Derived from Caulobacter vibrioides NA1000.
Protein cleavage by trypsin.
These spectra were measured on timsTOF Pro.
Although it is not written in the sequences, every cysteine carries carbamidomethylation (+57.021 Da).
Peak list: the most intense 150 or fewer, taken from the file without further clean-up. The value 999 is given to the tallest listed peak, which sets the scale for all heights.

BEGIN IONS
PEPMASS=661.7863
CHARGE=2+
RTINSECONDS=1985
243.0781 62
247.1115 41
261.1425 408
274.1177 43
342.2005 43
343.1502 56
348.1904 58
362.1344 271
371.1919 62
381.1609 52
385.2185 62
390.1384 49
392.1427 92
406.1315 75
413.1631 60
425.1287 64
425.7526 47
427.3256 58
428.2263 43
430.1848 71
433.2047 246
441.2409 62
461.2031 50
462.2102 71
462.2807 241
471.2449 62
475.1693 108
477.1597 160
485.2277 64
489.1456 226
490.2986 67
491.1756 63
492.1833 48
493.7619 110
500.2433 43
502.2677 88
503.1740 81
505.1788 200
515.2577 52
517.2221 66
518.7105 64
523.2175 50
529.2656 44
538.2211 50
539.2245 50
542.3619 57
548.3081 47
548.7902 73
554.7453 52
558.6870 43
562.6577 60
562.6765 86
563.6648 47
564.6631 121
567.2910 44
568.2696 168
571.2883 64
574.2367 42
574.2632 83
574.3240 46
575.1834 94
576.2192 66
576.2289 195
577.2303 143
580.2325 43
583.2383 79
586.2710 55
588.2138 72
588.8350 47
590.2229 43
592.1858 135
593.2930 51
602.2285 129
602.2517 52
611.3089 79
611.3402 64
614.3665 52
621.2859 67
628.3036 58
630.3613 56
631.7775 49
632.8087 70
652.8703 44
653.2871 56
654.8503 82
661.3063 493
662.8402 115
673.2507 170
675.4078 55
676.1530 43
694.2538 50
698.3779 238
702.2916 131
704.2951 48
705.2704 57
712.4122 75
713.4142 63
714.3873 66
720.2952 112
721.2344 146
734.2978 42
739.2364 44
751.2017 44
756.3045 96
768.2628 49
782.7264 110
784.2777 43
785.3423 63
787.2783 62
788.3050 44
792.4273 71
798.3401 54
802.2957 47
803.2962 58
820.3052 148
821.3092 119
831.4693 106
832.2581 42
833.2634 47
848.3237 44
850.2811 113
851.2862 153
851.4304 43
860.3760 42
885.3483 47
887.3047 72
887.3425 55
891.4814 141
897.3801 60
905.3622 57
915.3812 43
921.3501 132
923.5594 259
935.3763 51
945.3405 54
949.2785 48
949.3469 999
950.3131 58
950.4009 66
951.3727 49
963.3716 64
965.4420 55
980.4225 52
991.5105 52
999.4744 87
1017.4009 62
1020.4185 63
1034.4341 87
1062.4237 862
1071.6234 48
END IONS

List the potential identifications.
VDM(ox)VDDEELLE - 0.98

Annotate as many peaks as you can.
261.1425: y2 | 362.1344: b3 | 461.2031: b4 | 576.2289: b5 | 820.3052: b7 | 949.3469: b8 | 1062.4237: b9 | 673.2507: b6-H2O | 756.3045: b7-CH4SO | 802.2957: b7-H2O | 921.3501: a8 | 1034.4341: a9 | 477.1597: internal DM(ox)VD | 489.1456: internal DDEE | 577.2303: b5 13C | 821.3092: b7 13C